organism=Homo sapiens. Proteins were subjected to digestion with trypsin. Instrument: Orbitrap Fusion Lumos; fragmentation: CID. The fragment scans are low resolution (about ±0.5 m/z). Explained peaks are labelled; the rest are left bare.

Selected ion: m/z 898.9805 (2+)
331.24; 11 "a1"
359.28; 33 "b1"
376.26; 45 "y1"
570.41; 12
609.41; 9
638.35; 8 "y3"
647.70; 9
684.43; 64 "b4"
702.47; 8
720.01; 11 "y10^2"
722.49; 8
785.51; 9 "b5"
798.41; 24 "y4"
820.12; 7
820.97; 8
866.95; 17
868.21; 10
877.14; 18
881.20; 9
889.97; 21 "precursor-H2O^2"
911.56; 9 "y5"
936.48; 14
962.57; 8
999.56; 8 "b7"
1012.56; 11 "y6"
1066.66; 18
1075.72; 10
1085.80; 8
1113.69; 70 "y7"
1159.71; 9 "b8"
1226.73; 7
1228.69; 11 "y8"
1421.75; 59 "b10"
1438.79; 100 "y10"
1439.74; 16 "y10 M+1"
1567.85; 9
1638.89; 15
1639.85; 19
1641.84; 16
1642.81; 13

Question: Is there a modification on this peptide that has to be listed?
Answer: Modified: yes (a TMT 6/10/11-plex tag on the N-terminus, carbamidomethylation on C8 and a TMT 6/10/11-plex tag on K11).

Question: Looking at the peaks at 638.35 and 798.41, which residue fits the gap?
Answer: The peaks are 160.06 apart, matching cysteine (C) with carbamidomethylation with residue mass 160.03.

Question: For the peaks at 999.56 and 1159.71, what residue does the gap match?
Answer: The separation is 160.15, consistent with cysteine (C) with carbamidomethylation at residue mass 160.03.

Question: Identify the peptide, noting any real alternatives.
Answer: (+229.16)-EPLDTTLC(+57.02)FDK(+229.16)
Chance of being right: 99%

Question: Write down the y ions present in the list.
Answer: y1, y3, y4, y5, y6, y7, y8 and y10.

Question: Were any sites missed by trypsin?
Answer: There are none.